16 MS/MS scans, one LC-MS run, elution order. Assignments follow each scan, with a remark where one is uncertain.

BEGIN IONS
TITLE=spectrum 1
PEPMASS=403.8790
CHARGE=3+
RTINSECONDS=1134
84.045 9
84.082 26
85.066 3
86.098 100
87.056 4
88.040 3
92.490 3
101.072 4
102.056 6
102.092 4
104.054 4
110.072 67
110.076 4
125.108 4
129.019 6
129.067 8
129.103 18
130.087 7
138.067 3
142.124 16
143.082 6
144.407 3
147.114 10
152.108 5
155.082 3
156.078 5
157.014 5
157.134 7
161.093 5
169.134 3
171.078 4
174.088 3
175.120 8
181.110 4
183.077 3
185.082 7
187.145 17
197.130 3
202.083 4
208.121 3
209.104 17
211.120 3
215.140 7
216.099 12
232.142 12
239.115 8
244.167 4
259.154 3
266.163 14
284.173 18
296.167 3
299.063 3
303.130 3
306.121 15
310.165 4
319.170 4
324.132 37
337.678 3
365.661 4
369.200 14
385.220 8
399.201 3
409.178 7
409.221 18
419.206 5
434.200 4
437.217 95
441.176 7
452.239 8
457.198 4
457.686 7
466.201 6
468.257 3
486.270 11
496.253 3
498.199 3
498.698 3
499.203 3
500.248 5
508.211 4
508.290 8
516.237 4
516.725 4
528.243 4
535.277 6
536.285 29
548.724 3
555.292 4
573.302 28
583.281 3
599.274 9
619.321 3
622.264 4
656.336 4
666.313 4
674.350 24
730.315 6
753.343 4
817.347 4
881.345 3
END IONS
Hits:
#1 HADLVTSTTHK [0.99]
Assignments: imm K-NH3 84.082 | imm L/I 86.098 | imm D 88.040 | imm H 110.072 | y(1)-H2O 129.103 | y(1)-NH3 130.087 | y(1) 147.114 | a(2) 181.110 | b(2) 209.104 | int(TH-CO) 211.120 | int(TH) 239.115 | y(2)-H2O 266.163 | y(2) 284.173 | b(3)-H2O 306.121 | b(6)-H2O++ 310.165 | b(6)++ 319.170 | b(3) 324.132 | y(6)++ 337.678 | y(3) 385.220 | a(4) 409.221 | b(4)-H2O 419.206 | b(4) 437.217 | y(4)-H2O 468.257 | y(4) 486.270 | a(5) 508.290 | b(5) 536.285 | y(5)-H2O 555.292 | y(5) 573.302 | b(6)-H2O 619.321 | y(6)-H2O 656.336 | y(6) 674.350

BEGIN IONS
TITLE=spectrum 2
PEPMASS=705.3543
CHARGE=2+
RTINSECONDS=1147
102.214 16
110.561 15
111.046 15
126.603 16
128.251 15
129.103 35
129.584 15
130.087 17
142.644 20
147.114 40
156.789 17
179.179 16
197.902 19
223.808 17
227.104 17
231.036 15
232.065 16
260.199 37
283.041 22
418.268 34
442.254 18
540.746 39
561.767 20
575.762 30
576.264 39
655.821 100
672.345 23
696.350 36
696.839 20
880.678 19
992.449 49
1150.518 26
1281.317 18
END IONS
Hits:
#1 VPEEERHDSALK [0.90]
Assignments: y(1)-H2O 129.103 | y(1)-NH3 130.087 | y(1) 147.114 | int(PE) 227.104 | y(2) 260.199 | y(4) 418.268 | b(10)++ 575.762 | b(10)++ iso1 576.264 | y(11)++ 655.821 | parent-H2O++ 696.350 | parent-NH3++ 696.839 | b(8) 992.449 | b(10) 1150.518

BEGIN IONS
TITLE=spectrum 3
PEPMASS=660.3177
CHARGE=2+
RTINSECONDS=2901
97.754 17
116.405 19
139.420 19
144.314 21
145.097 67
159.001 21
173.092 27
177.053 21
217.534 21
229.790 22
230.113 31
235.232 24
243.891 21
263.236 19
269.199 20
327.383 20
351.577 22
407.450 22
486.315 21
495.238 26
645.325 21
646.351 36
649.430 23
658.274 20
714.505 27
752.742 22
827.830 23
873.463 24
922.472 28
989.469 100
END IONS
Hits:
#1 TAGTPMDLTEQR [0.90]
Assignments: a(2) 145.097 | b(2) 173.092 | b(3) 230.113 | y(8)++ 495.238 | y(5) 646.351 | y(8) 989.469

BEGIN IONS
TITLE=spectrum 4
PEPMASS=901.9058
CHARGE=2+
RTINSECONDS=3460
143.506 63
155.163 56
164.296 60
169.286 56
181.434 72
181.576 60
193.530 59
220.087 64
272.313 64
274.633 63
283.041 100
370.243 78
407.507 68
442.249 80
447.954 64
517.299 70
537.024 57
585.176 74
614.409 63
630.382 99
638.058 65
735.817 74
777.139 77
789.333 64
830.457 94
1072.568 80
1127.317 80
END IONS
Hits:
#1 EEDNDQGNAAELEQLK [0.90]
Assignments: y(3)-H2O 370.243 | y(8)-H2O++ 442.249 | y(4) 517.299 | b(5)-H2O 585.176 | y(5) 630.382 | y(7) 830.457 | y(10) 1072.568

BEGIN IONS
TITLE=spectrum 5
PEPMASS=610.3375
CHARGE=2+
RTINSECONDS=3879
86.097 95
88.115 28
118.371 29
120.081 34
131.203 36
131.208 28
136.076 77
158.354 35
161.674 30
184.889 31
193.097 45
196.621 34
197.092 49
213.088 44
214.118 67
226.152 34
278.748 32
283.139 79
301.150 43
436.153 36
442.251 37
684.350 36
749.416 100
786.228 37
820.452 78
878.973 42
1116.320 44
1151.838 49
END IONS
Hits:
#1 VNSVAPGTIFSK [0.90]
Assignments: imm L/I 86.097 | imm F 120.081 | b(2)-NH3 197.092 | b(2) 214.118 | b(3)-H2O 283.139 | b(3) 301.150 | y(7) 749.416 | y(8) 820.452

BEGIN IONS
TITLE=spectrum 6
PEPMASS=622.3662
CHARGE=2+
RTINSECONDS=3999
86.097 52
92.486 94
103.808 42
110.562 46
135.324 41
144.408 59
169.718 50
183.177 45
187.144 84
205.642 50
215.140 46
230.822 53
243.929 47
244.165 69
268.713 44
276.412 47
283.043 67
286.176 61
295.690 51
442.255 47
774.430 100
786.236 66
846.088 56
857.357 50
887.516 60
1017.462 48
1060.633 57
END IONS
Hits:
#1 TLAALPTTSLQK [0.90]
Assignments: imm L/I 86.097 | a(2) 187.144 | b(2) 215.140 | b(3) 286.176 | y(7) 774.430 | y(8) 887.516

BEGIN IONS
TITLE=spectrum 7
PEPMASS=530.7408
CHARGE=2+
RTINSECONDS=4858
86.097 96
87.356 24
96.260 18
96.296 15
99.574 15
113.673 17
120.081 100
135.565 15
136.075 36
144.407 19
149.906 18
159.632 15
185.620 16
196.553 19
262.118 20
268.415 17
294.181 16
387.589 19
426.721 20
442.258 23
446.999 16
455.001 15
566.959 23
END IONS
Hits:
#1 FNFGGEDFK [0.90]
Assignments: imm F 120.081 | b(2) 262.118 | y(2) 294.181

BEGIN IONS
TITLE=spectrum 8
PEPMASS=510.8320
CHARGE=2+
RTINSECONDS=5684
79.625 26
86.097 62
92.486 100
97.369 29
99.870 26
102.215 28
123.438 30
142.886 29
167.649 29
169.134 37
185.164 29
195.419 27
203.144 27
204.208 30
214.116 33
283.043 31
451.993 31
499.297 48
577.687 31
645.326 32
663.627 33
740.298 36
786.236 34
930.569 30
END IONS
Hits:
#1 VLPVLNIPR [0.60]
Assignments: imm L/I 86.097 | a(2) 185.164 | y(4) 499.297

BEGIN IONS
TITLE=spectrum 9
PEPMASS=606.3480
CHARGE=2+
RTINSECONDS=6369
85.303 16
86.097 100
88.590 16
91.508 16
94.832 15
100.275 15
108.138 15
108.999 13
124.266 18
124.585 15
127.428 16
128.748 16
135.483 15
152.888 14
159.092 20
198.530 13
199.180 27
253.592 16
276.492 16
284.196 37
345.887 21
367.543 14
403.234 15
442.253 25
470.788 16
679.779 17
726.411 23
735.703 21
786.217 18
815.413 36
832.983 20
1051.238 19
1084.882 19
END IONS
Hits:
#1 LLGIPDDVIEK [0.60]
Assignments: imm L/I 86.097 | a(2) 199.180 | b(3) 284.196 | y(7) 815.413

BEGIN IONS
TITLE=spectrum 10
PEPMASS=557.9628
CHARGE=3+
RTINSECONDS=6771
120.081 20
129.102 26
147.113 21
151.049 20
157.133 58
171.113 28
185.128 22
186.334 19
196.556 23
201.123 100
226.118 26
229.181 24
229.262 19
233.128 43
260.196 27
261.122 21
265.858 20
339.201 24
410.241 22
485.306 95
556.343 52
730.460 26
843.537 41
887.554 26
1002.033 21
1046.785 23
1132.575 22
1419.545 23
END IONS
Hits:
#1 ALPYWNEEIAPQIK [0.90]
Assignments: y(1)-H2O 129.102 | y(1) 147.113 | a(2) 157.133 | b(2) 185.128 | y(2) 260.196 | int(PQI) 339.201 | int(IAPQ) 410.241 | y(4) 485.306 | y(5) 556.343

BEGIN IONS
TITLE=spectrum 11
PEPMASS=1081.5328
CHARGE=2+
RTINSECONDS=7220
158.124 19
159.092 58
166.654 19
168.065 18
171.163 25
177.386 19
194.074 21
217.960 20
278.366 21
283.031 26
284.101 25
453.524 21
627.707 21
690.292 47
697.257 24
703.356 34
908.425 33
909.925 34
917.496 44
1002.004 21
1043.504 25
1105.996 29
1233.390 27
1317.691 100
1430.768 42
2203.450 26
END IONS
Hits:
#1 WNTDNTLGTEITIEDQLAK [0.60]
Assignments: imm W 159.092 | b(2)-NH3 284.101 | y(6) 703.356 | y(8) 917.496 | y(12) 1317.691 | y(13) 1430.768

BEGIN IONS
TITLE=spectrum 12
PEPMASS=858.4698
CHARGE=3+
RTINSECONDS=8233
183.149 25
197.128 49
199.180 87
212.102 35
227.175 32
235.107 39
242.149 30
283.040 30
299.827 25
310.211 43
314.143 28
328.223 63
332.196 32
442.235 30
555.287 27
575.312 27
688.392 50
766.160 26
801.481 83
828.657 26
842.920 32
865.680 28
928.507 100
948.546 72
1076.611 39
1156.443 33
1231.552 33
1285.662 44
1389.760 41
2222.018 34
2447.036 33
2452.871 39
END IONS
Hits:
#1 IITITGTQDQIQNAQFLLQNSVK [0.90]
Assignments: a(2) 199.180 | b(2) 227.175 | int(QI) 242.149 | b(3)-H2O 310.211 | int(QNA) 314.143 | b(3) 328.223 | y(5) 575.312 | y(6) 688.392 | y(7) 801.481 | y(8) 948.546 | y(9) 1076.611 | y(12) 1389.760

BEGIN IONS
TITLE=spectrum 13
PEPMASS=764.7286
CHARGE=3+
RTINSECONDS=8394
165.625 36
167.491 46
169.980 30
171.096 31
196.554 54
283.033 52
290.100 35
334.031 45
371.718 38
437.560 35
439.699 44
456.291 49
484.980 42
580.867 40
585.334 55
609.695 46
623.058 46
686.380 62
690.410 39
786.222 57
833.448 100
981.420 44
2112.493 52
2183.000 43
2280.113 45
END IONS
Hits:
#1 VNTLC[Carbamidomethyl]PGFVQTELFTEIPAR [0.60]
Assignments: y(4) 456.291 | y(5) 585.334 | y(6) 686.380 | y(7) 833.448

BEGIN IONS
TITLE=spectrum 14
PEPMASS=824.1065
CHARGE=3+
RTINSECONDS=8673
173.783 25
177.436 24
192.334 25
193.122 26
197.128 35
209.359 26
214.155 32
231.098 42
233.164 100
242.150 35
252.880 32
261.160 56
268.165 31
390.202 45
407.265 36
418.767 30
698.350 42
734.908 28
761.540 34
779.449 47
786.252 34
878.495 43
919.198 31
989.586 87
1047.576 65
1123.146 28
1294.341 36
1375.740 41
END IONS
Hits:
#1 FLEIGKYDLSNNSPLGMALFLK [0.60]
Assignments: a(2) 233.164 | b(2) 261.160 | int(PLG) 268.165 | b(3) 390.202 | y(3) 407.265 | y(7) 779.449 | y(9) 989.586

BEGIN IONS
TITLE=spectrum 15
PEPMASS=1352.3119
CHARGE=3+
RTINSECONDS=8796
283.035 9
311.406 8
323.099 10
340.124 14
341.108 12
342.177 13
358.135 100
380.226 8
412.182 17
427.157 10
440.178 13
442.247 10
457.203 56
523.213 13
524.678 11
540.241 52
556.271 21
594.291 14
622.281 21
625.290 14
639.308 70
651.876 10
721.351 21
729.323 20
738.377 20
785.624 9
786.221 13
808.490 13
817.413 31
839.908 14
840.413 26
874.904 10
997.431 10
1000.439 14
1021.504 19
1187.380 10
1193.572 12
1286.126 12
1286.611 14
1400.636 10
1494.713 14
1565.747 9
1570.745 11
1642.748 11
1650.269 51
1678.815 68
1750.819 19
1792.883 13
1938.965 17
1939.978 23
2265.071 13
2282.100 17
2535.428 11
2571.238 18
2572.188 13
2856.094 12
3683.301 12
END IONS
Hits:
#1 DNQVVSIPAGGSLMDSTTPMDFLPGFNLEGFPNRDSTK [0.90]
Assignments: b(3)-H2O 340.124 | b(3)-NH3 341.108 | int(NQV) 342.177 | b(3) 358.135 | b(4)-NH3 440.178 | b(4) 457.203 | b(5) 556.271 | b(6)-H2O 625.290 | b(7)-H2O 738.377 | y(7) 817.413 | y(15)++ 839.908 | y(15)++ iso1 840.413 | y(9) 1021.504 | y(25)-NH3++ 1400.636 | y(31)++ 1650.269 | y(15) 1678.815 | y(17) 1938.965 | y(17) iso1 1939.978 | y(20)-NH3 2265.071 | y(20) 2282.100

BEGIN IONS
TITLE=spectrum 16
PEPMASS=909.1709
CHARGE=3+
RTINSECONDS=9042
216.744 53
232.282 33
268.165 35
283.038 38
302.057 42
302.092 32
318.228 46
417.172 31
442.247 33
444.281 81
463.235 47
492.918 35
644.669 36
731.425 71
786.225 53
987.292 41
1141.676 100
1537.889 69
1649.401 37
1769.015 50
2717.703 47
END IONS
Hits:
#1 IQAMFLWNALPAVEPSLLSSLPSLK [0.60]
Assignments: int(PAV) 268.165 | y(4) 444.281 | int(AMFL) 463.235 | y(7) 731.425 | y(11) 1141.676 | y(15) 1537.889

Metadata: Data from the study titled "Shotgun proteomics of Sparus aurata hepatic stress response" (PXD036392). Sample origin: Sparus aurata. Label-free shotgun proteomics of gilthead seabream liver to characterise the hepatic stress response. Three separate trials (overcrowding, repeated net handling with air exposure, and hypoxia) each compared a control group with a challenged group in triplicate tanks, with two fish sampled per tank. The sample was digested using trypsin. Spectra from Q Exactive.